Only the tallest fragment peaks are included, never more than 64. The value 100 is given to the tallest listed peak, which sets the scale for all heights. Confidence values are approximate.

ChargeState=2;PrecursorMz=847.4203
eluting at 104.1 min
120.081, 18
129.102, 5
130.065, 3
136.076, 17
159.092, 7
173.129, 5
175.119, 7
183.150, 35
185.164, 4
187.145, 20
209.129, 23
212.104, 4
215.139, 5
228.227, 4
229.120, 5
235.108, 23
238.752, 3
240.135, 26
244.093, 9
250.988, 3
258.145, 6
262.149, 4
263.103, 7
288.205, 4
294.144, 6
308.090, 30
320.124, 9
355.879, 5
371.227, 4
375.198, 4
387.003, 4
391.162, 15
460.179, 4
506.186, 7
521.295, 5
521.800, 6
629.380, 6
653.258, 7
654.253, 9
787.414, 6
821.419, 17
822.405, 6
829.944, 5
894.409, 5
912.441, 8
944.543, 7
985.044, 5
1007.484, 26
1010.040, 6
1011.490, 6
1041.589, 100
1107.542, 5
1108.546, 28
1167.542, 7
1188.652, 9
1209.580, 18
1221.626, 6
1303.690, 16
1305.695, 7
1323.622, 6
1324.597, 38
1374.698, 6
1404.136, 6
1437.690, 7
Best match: DFGADFPAMIQVNLR
Posterior probability: 0.99
Elemental formula: C76H116N20O22S | Monoisotopic mass: 1692.8294 Da | Error: -2.0 ppm | Backbone bonds with an ion: 9 of 14 | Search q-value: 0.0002 | Protein: Leucine-rich transmembrane protein, putative (8037173, B7Q7T6) | Taxon: Ixodes scapularis
Fragment annotation: immonium F at 120.08; y1 at 175.12; a2 at 235.11; internal-GAD at 244.09; b2 at 263.10; y2 at 288.21; b3 at 320.12; b4 at 391.16; b5 at 506.19; y9++ at 521.30; y9++ M+1 at 521.80; y5 at 629.38; b6 at 653.26; y8 at 944.54; y9 at 1041.59; y10 at 1188.65; y11 at 1303.69; y12 at 1374.70

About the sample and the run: Conditions of this sample: organism: Ixodes scapularis; material: saliva. The digest was prepared with trypsin. Instrument = Q Exactive.